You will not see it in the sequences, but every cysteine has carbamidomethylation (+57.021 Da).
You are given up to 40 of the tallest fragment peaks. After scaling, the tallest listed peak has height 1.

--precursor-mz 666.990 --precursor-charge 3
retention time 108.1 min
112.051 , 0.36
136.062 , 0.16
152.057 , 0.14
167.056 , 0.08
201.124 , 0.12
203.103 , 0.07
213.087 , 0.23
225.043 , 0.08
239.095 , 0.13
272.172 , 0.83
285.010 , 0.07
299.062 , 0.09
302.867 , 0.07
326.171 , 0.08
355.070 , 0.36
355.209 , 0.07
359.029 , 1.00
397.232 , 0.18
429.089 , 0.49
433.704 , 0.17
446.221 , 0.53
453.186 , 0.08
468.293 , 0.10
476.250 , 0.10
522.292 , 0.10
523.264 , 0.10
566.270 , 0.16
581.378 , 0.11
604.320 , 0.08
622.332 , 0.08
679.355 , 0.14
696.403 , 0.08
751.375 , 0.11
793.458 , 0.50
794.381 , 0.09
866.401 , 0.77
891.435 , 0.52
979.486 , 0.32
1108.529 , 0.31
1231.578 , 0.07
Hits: {"ALNHSVEDIEPDLLT[Phospho]PR": "99%"}
Modified residues: phosphorylation on T15; Molecular formula: C83H136N23O32P; Calculated monoisotopic mass: 1997.9459 Da; Explained intensity: 62%; Backbone bonds with an ion: 11 of 16; From protein: Zinc finger CCCH domain-containing protein 7A (ZC3H7A, Q8IWR0); Organism: Homo sapiens; Residues the ladder does not order: A1-S5, P16-R17
Matched peaks:
mz,ion
213.087,internal-PD
272.172,y2
326.171,internal-PDL
355.209,y3-H3PO4
397.232,y7-H3PO4^2+
433.704,b8^2+
446.221,y7^2+
453.186,y3
468.293,y4-H3PO4
523.264,b5
566.270,y4
581.378,y5-H3PO4
604.320,b6-H2O
622.332,b6
679.355,y5
696.403,y6-H3PO4
751.375,b7
793.458,y7-H3PO4
794.381,y6
866.401,b8
891.435,y7
979.486,b9
1108.529,b10

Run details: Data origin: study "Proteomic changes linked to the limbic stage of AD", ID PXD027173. Source species: Homo sapiens. Conditions of this sample: material: brain tissue, entorhinal cortex; clinical group: Alzheimer's disease (Braak stage III-IV); extract: Fe(III)-IMAC phosphopeptide enrichment. Proteolysis was carried out with trypsin. Instrument used: Q Exactive HF. Fragmentation used: HCD.